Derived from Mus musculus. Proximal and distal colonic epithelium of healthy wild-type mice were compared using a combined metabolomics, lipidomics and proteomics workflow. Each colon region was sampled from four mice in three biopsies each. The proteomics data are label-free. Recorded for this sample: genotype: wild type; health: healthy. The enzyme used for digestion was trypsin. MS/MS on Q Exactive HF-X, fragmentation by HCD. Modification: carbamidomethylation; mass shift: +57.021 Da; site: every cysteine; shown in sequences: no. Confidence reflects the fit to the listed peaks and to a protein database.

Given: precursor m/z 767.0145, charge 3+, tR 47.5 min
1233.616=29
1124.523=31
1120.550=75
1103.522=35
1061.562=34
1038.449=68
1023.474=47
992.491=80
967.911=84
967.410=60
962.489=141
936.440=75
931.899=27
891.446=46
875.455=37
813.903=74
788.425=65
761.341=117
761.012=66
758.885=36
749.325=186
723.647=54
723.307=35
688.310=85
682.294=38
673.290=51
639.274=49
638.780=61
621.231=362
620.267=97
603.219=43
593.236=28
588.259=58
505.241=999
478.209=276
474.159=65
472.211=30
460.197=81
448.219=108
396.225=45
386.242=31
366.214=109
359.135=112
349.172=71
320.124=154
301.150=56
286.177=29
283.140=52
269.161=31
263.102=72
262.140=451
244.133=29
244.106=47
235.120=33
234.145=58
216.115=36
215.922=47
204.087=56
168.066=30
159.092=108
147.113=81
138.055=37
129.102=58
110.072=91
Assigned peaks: 269.161 = y2 +HL, 366.214 = y3 +P, 936.440 = y9, 1023.474 = y10 +S, 1124.523 = y11 +T, 472.211 = b4, 1038.449 = b9, 588.259 = b10²⁺ +H, 638.780 = b11²⁺ +T, 682.294 = b12²⁺ +S, 931.899 = b17²⁺, 967.410 = b18²⁺ +A, 673.290 = b12-H2O²⁺, 761.012 = prec-H2O³⁺, 761.341 = prec-NH3³⁺, 110.072 = immonium H, 967.911 = b18²⁺ 13C
Ranking:
1. RAEDSYTSQHTSPESEGAPHL (confidence 90%)
Mods: none
Elemental formula: C95H143N29O38
Calculated mass: 2298.0149 Da
Error: +3.0 ppm
Intensity explained: 18%
Bond coverage: 8 of 20
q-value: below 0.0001
Observed mass: 2298.022 Da
Residues the ladder does not order: R1-D4, S5-Q9, P13-G17, H20-L21